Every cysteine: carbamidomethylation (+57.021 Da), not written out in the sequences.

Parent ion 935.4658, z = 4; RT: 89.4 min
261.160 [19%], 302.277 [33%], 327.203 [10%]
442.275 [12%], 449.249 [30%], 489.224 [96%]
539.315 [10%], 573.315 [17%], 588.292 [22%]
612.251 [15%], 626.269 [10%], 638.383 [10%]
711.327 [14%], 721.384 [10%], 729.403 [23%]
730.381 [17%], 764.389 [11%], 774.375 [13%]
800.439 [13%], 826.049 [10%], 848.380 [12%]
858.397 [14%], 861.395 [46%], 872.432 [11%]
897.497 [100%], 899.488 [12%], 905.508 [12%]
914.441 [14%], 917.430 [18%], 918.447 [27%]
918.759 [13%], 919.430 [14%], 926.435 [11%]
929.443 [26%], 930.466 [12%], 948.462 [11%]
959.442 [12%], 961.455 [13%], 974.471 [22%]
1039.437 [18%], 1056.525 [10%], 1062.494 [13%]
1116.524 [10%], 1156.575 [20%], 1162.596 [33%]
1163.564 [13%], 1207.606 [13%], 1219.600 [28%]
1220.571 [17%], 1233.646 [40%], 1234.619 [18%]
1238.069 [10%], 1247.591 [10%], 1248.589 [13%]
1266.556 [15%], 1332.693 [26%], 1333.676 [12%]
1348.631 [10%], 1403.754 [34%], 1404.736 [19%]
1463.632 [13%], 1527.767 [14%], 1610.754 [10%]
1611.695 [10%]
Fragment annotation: y4 (442.28); y5 +M (573.32); y7 +GV (729.40); y8 +A (800.44); y9 +P (897.50); y9^2 (449.25); b10 (1039.44)
Interpretation: AYEEM[Oxidation]SAAGIPEYNILIKPAGTDDYLPAGVMAVPR
Confidence: low

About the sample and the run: Species sampled: Ectocarpus siliculosus. The sample: strain: Ec32; material: histones from isolated nuclei; extract: acid-extracted histones, SDS-PAGE gel band, protease digest. Proteolysis: trypsin. Instrument = Q Exactive HF-X; fragmentation = HCD.